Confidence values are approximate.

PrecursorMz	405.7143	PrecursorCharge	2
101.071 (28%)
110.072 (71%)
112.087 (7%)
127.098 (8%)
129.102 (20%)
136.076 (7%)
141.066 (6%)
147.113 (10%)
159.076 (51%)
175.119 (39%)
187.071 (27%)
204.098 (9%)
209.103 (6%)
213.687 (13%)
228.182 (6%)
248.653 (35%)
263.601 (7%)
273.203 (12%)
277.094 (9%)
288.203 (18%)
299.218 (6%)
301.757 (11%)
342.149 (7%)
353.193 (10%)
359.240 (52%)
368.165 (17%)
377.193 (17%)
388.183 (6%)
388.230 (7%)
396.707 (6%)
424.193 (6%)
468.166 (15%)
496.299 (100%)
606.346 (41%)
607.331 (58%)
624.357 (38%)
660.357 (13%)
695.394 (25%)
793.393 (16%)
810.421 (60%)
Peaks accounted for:
imm(Q) 101.07
imm(H) 110.07
imm(R-NH3) 112.09
a2 159.08
y1 175.12
b2 187.07
internal-HA 209.10
y4++ 248.65
y2 288.20
y3 359.24
precursor-H2O++ 396.71
y4 496.30
y5-NH3 607.33
y5 624.36
y6 695.39
precursor 810.42
Ranked matches:
  DAQHALR, probability 0.99
Mods: none
Formula: C33H55N13O11
Precursor error: -0.4 ppm
Backbone bonds with an ion: 6 of 6
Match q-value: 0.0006

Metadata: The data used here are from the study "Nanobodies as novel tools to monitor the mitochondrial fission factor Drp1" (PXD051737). Sample species: Homo sapiens. The sample: strain: U2OS; material: cell lysate pull-down (bound fraction); extract: nanotrap immunoprecipitation. Peptides were generated by digestion with trypsin. The experiment used Q Exactive HF as its mass spectrometer. Fragments with a clear isotope pattern were recalculated as singly charged ions.